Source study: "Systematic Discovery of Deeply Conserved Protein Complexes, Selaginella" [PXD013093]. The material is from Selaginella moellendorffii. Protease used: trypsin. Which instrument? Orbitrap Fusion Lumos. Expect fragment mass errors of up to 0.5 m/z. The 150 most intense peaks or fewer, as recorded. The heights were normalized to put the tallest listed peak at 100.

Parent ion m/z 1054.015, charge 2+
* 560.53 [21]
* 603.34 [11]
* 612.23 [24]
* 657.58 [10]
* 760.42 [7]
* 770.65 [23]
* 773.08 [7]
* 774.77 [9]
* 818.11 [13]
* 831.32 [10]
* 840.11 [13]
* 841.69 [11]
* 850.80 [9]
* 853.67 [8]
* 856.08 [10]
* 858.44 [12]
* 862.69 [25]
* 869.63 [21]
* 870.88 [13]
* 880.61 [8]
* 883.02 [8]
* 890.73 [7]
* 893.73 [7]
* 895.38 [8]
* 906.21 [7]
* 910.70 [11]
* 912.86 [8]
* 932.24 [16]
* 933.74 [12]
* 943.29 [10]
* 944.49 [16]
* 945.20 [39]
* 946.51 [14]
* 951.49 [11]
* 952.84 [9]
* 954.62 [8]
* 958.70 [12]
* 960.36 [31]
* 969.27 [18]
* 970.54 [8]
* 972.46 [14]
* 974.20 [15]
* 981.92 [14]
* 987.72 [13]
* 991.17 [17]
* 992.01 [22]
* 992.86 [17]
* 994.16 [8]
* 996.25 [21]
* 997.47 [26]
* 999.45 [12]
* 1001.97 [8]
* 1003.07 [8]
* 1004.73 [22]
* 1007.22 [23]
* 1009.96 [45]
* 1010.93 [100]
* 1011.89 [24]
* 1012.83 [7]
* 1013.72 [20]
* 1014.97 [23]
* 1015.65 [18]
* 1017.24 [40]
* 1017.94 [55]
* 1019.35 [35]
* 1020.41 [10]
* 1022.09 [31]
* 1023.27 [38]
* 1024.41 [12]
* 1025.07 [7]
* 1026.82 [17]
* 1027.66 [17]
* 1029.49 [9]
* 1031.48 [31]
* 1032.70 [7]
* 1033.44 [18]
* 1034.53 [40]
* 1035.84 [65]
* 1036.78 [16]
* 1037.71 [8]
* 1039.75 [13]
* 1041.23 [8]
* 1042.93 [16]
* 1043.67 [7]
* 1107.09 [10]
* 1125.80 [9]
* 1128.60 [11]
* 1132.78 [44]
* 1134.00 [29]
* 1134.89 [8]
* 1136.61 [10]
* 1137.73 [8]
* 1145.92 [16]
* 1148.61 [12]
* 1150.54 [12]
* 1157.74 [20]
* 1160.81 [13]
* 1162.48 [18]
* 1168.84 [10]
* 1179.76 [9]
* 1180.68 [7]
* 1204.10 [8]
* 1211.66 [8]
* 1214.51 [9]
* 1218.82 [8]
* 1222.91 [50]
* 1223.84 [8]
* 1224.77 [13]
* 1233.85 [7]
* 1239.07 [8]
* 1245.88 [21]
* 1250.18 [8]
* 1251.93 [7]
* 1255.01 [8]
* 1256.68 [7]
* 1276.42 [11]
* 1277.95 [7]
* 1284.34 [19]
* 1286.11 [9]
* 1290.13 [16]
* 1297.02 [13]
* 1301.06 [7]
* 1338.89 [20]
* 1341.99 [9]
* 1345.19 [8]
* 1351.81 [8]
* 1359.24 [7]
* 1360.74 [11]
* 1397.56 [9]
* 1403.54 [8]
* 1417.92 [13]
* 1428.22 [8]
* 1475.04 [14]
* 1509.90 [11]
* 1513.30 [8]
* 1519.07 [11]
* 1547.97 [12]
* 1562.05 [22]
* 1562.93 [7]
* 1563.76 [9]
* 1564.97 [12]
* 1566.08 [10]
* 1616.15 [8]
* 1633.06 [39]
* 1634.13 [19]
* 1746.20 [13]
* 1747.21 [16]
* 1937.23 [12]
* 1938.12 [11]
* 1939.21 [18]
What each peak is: 1132.78 [y10], 1633.06 [y15], 862.69 [b8], 1562.05 [y14], 1245.88 [y11], 560.53 [y5], 1634.13 [y15 M+1], 1747.21 [y16 M+1], 1475.04 [y13], 1417.92 [b13-NH3], 1746.20 [y16], 958.70 [b9-NH3], 1547.97 [b14], 1360.74 [y12], 774.77 [y7], 1218.82 [b11], 1562.93 [y14 M+1]
Likeliest peptide: M(+15.99)TIIASNDINEDTLDALNK
Estimated probability: 90%
Mods: oxidation on M1 | Molecular formula: C87H147N23O35S | Monoisotopic mass: 2106.0151 Da | Matched intensity: 13% | Bond coverage: 10 of 18 | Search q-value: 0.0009 | Measured neutral mass: 2106.015 Da